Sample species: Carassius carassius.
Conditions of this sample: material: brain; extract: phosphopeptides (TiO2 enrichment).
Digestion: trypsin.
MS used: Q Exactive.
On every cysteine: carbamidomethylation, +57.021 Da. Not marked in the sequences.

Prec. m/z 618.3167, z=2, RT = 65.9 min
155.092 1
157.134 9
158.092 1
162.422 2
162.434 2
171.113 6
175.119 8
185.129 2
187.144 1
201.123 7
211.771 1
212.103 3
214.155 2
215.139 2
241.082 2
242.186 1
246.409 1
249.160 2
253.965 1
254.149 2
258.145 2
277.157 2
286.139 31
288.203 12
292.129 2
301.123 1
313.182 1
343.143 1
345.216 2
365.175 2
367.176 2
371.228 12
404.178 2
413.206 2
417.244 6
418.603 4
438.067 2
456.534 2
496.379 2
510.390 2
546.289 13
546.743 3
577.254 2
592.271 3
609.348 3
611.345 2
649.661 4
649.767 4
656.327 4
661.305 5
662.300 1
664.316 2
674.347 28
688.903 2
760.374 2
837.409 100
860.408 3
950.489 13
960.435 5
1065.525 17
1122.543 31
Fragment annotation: 175.119: y1 | 288.203: y2 | 417.244: y3 | 546.289: y4 | 674.347: y5 | 837.409: y6 | 950.489: y7 | 1065.525: y8 | 1122.543: y9 | 171.113: b2 | 286.139: b3 | 158.092: y1-NH3 | 258.145: a3 | 292.129: internal YQ
Top candidate: LGDIYQEELR
Estimated confidence: 0.99
Runners-up: none in contention
Error: -0.4 ppm | Backbone bonds with an ion: 9 of 9 | Neutral mass: 1234.619 Da | Order not shown by the fragments: none